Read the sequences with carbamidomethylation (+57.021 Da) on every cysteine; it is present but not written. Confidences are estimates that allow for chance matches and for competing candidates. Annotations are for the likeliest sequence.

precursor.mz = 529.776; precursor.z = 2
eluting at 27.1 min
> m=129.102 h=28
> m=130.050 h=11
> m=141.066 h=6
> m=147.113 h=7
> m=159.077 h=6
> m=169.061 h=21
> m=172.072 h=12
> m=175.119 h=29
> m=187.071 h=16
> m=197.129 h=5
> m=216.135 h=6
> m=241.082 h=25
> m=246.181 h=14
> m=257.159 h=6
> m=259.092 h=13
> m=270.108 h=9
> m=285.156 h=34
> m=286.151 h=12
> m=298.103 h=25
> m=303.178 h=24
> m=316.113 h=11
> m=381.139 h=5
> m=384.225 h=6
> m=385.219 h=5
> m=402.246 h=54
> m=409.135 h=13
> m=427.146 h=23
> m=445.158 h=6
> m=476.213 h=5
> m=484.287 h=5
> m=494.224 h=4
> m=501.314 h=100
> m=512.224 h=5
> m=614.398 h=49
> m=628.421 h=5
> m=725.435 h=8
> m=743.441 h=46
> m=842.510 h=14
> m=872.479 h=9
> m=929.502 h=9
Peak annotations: 175.12 -> y1 +R | 303.18 -> y2 +Q | 402.25 -> y3 +V | 614.40 -> y5 +VI | 743.44 -> y6 +E | 872.48 -> y7 +E | 929.50 -> y8 +G | 187.07 -> b2 +EG | 316.11 -> b3 +E | 445.16 -> b4 +E | 286.15 -> y2-NH3 | 385.22 -> y3-NH3 | 725.44 -> y6-H2O | 169.06 -> b2-H2O | 298.10 -> b3-H2O | 427.15 -> b4-H2O | 159.08 -> a2 | 241.08 -> internal-EE-H2O | 259.09 -> internal-EE
Assignment: EGEEVIVQR (0.85); else EGEEIVVQR (0.10)
These differ by one swap of neighbours.
Mods: none
Elemental formula: C44H75N13O17
Bonds covered: 7 of 8
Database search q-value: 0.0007
Neutral mass: 1057.537 Da

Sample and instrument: The sample: organism: Metallosphaera javensis and Candidatus Micrarchaeota ARM-1; material: whole cells; treatment: co-culture with symbiont ARM-1. The proteins underwent trypsin digestion. Note that the data were acquired on Orbitrap Exploris 480 with HCD fragmentation.